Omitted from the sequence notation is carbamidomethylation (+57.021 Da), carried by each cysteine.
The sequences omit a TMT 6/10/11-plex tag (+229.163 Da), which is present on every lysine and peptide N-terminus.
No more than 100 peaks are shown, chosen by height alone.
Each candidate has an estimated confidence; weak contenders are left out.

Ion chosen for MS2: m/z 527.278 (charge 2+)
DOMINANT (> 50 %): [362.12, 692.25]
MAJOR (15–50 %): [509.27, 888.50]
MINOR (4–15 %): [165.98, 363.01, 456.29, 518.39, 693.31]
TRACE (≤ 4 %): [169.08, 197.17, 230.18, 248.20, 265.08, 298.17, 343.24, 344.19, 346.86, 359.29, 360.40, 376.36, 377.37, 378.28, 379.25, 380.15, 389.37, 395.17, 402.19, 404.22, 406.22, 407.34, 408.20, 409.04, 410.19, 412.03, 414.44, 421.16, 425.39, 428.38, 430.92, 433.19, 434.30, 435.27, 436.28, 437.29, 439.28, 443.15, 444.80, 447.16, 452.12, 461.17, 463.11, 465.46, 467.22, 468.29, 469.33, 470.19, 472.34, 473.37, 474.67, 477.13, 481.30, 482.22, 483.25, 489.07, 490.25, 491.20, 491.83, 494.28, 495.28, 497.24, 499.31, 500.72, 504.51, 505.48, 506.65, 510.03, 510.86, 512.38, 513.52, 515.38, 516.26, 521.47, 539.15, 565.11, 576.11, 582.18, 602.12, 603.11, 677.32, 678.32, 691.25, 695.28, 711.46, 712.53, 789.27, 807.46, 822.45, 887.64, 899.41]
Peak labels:
165.98: y1 +M(+15.99)
362.12: y3 +PV
692.25: b4
888.50: b6 +PV
518.39: precursor-H2O++
363.01: y3 isotope
693.31: b4 isotope
Peptide: EIGYPVM(+15.99) (near certain)
Mods: oxidation on M7
Formula: C45[13C]4H77N8[15N]O14S
Calculated monoisotopic mass: 1052.5415 Da
Matched intensity: 69%
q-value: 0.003
Protein: Propionyl-CoA carboxylase alpha chain, mitochondrial (PCCA, P05165)
Location: 211-217
Taxon: Homo sapiens
Measured neutral mass: 1052.541 Da

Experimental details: The sample is from Homo sapiens. Recorded for this sample: material: cells (streptavidin-enriched proximity-labeled proteins); genotype: doxycycline-inducible AT1R-APEX overexpression; extract: biotin-streptavidin enrichment; method: TMT multiplexed labeling, Orbitrap. The digesting enzyme was trypsin. The peptide ions were fragmented by CID. Expect fragment mass errors of up to 0.5 m/z.